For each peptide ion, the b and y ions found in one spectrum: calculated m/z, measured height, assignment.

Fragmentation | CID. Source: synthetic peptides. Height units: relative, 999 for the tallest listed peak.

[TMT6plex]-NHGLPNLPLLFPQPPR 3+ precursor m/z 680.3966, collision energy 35
{269.650, 20} b3^2+
{297.672, 30} y5^2+
{326.192, 50} b4^2+
{344.213, 10} b1
{369.224, 90} y3
{371.206, 10} y6^2+
{431.740, 470} b6^2+
{481.272, 30} b2
{488.282, 549} b7^2+
{497.283, 30} y4
{532.816, 270} y9^2+
{536.809, 150} b8^2+
{538.294, 60} b3
{589.358, 70} y10^2+
{593.351, 629} b9^2+
{594.336, 919} y5
{649.893, 999} b10^2+
{651.378, 739} b4
{694.906, 230} y12^2+
{723.427, 639} b11^2+
{741.404, 569} y6
{771.953, 20} b12^2+
{835.983, 160} b13^2+
{854.488, 280} y7
{862.473, 60} b6
{967.572, 70} y8
{975.557, 400} b7
{1064.625, 589} y9
{1177.709, 10} y10
{1298.778, 10} b10
{1445.847, 10} b11

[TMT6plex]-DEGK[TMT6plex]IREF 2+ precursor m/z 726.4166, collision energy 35
{345.197, 260} b1
{444.763, 40} b4^2+
{451.230, 40} y3
{461.290, 10} y5^2+
{474.240, 150} b2
{489.800, 320} y6^2+
{501.305, 30} b5^2+
{531.261, 10} b3
{554.322, 999} y7^2+
{564.314, 60} y4
{579.356, 230} b6^2+
{643.877, 330} b7^2+
{888.519, 50} b4
{921.572, 20} y5
{978.593, 260} y6
{1001.603, 40} b5
{1107.636, 240} y7

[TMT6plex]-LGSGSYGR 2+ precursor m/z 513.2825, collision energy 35
{175.119, 230} y1
{232.140, 20} y2
{241.622, 10} y4^2+
{270.132, 10} y5^2+
{313.648, 50} y6^2+
{342.159, 30} y7^2+
{343.254, 320} b1
{395.204, 100} y3
{400.276, 210} b2
{482.236, 929} y4
{487.308, 320} b3
{539.257, 140} y5
{544.329, 140} b4
{626.289, 210} y6
{631.361, 649} b5
{683.311, 999} y7
{794.425, 519} b6
{851.446, 559} b7

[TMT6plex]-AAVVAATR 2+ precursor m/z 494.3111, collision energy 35
{175.119, 424} y1
{259.158, 272} y5^2+
{276.167, 303} y2
{301.207, 363} b1
{308.692, 61} y6^2+
{344.211, 121} y7^2+
{347.204, 121} y3
{372.244, 424} b2
{418.241, 151} y4
{471.313, 999} b3
{517.309, 212} y5
{570.381, 726} b4
{616.378, 394} y6
{641.418, 969} b5
{687.415, 545} y7
{712.456, 575} b6
{813.503, 424} b7

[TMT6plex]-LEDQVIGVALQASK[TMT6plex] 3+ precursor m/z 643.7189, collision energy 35
{331.705, 70} y4^2+
{343.254, 46} b1
{376.276, 813} y1
{388.247, 46} y5^2+
{423.766, 23} y6^2+
{463.308, 999} y2
{472.297, 116} b2
{473.300, 93} y7^2+
{501.811, 23} y8^2+
{534.345, 511} y3
{558.353, 116} y9^2+
{587.324, 139} b3
{607.887, 163} y10^2+
{662.403, 302} y4
{671.916, 46} y11^2+
{715.382, 46} b4
{729.430, 256} y12^2+
{775.488, 116} y5
{814.451, 93} b5
{846.525, 46} y6
{927.535, 116} b6
{984.556, 46} b7
{1083.625, 209} b8
{1154.662, 70} b9
{1267.746, 46} b10

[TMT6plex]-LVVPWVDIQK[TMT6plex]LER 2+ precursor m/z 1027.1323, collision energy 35
{343.254, 170} b1
{442.323, 450} b2
{508.327, 20} y6^2+
{541.391, 549} b3
{638.444, 20} b4
{756.940, 190} y10^2+
{774.503, 30} y4
{806.475, 60} y11^2+
{819.013, 20} b10^2+
{824.523, 60} b5
{856.009, 50} y12^2+
{875.555, 20} b11^2+
{902.562, 30} y5
{923.592, 40} b6
{940.076, 90} b12^2+
{1015.646, 270} y6
{1038.619, 100} b7
{1130.673, 100} y7
{1151.703, 10} b8
{1229.741, 50} y8
{1415.821, 30} y9
{1512.874, 999} y10
{1611.942, 180} y11
{1711.010, 110} y12
{1879.146, 50} b12

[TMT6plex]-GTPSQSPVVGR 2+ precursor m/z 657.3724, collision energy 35
{232.140, 30} y2
{287.192, 140} b1
{331.209, 30} y3
{388.239, 350} b2
{527.330, 160} y5
{572.324, 50} b4
{614.362, 110} y6
{700.383, 160} b5
{742.421, 40} y7
{787.415, 320} b6
{829.453, 50} y8
{884.468, 10} b7
{926.505, 999} y9
{983.536, 250} b8
{1027.553, 100} y10
{1082.604, 140} b9
{1139.626, 150} b10

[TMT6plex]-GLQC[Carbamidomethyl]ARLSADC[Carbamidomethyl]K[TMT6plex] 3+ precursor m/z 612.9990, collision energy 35
{287.192, 20} b1
{376.276, 50} y1
{400.276, 30} b2
{458.255, 60} b6^2+
{514.797, 10} b7^2+
{528.334, 70} b3
{536.306, 470} y2
{558.313, 20} b8^2+
{575.316, 20} y8^2+
{593.832, 30} b9^2+
{651.333, 999} y3
{655.331, 20} y9^2+
{688.365, 50} b4
{719.361, 40} y10^2+
{722.370, 60} y4
{731.361, 30} b11^2+
{759.402, 40} b5
{775.903, 40} y11^2+
{809.402, 90} y5
{922.487, 60} y6
{1301.683, 20} b10

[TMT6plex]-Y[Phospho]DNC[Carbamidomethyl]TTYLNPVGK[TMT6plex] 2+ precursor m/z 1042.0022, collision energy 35
{376.276, 150} y1
{433.297, 350} y2
{473.200, 70} b1
{532.366, 40} y3
{588.227, 480} b2
{611.356, 80} y9^2+
{629.418, 999} y4
{702.270, 130} b3
{743.461, 509} y5
{748.392, 20} y11^2+
{856.545, 270} y6
{862.300, 60} b4
{963.348, 150} b5
{1019.609, 450} y7
{1064.396, 30} b6
{1120.656, 150} y8
{1221.704, 80} y9
{1227.459, 60} b7
{1340.543, 380} b8
{1381.735, 110} y10
{1454.586, 709} b9
{1495.778, 400} y11
{1551.639, 20} b10
{1610.805, 60} y12
{1650.707, 170} b11
{1707.729, 70} b12